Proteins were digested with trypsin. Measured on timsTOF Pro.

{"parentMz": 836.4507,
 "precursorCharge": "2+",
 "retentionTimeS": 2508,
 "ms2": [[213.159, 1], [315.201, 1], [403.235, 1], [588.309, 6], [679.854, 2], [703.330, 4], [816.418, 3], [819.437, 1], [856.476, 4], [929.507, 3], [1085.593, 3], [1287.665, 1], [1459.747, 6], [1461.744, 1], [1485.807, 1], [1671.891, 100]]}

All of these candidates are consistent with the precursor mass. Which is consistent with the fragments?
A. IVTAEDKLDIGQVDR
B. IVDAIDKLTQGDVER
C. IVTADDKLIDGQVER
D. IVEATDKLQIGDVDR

Select C (IVTADDKLIDGQVER).

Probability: 99%
Fragment annotation: b2 = 213.159 | y3 = 403.235 | y5 = 588.309 | y12++ = 679.854 | y6 = 703.330 | y7 = 816.418 | b8 = 856.476 | y8 = 929.507 | y11 = 1287.665 | y13 = 1459.747 | prec = 1671.891